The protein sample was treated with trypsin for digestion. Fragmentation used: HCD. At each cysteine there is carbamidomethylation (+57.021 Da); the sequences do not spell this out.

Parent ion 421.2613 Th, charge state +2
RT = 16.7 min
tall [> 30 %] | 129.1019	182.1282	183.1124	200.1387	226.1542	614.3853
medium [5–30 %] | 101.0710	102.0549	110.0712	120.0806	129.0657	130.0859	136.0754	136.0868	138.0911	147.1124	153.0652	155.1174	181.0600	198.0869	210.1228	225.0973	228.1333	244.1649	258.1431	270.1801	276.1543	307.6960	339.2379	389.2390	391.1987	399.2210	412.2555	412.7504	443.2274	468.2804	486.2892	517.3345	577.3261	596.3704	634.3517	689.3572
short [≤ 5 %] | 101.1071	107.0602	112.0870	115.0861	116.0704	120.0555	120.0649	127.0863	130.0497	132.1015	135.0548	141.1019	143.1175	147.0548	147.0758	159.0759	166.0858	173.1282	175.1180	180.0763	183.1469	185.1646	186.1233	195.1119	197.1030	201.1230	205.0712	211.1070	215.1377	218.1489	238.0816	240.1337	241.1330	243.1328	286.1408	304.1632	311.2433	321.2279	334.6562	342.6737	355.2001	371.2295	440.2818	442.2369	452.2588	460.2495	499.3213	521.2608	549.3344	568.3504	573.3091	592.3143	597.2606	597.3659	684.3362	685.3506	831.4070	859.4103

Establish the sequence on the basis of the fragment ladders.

The neutral mass of the precursor (m/z 421.2613, 2+) is 840.508 Da.

y series, C-terminal residue first, counted from water plus a proton (19.018):
y1 147.1124: +128.0946 = K
y2 276.1543: +129.0419 = E
y3 389.2390: +113.0847 = L/I
y4 517.3345: +128.0955 = K
y5 614.3853: +97.0508 = P
Interval from the last y ion to the full peptide (MH+): 227.13 = maybe A + R, or L/I + N, or Q + V; order not shown

Sequence with mass gaps: [227.13]PKLEK. Leu and Ile weigh the same, so both are written L.

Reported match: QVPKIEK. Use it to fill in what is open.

Gap 227.13 -> QV (227.127)
Total: 840.507 Da calculated, 840.508 Da from the precursor.

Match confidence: confident
Matched peaks:
mz,ion
129.1019,y1-18
614.3853,y5
200.1387,a2
147.1124,y1
389.2390,y3
307.6960,y5^2+
339.2379,int. PKI
130.0859,y1-17
210.1228,b2-18
468.2804,int. PKIE
276.1543,y2
258.1431,y2-18
517.3345,y4
412.2555,prec-18^2+
101.0710,a1
596.3704,y5-18
102.0549,E immonium
412.7504,prec-17^2+
228.1333,b2
371.2295,y3-18
101.1071,K immonium
211.1070,b2-17
549.3344,b5-17
499.3213,y4-18